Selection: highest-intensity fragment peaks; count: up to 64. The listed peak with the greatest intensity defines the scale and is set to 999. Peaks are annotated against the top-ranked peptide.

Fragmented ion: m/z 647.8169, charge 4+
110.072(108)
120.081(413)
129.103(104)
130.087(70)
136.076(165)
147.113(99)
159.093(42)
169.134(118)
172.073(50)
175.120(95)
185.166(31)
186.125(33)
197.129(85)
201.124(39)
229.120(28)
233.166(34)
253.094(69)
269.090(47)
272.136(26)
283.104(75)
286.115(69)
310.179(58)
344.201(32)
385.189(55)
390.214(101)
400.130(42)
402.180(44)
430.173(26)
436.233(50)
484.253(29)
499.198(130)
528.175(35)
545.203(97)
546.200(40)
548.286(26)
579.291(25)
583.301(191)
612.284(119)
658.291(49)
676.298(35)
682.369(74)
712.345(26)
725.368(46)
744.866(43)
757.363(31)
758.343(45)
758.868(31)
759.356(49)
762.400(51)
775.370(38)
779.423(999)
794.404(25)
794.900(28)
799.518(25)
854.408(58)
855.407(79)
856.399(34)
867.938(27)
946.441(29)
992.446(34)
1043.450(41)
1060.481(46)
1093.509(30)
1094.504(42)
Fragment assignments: Imm-F = 120.081; Imm-Y = 136.076; b4 = 499.198; b5 = 612.284; Imm-H = 110.072; y1-H2O = 129.103; y1 = 147.113; y7 = 855.407; y1-NH3 = 130.087; b2 = 253.094; b7 = 854.408; y2 = 310.179; b6 = 725.368; y14(2+) = 744.866; b3 = 400.130; y8 = 992.446; y9 = 1093.509; y15(2+)+i = 794.900; y16(2+) = 867.938; b5-CH4SO = 548.286; y15(2+) = 794.404
Peptide call: DHM[Oxidation]VLLEFVT[Dehydrated]AAGITHGMDELYK
Confidence: 65%
Could also be: DHM[Oxidation]VLLEFVTAAGIT[Dehydrated]HGMDELYK - 10%; DH[Oxidation]MVLLEFVT[Dehydrated]AAGITHGMDELYK - 5%
Same sequence; the site is what is uncertain.
From protein: Green fluorescent protein (GFP, P42212)
Residues: 216-238
Species: Aequorea victoria

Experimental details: Digested with trypsin. Fragmentation was carried out by HCD.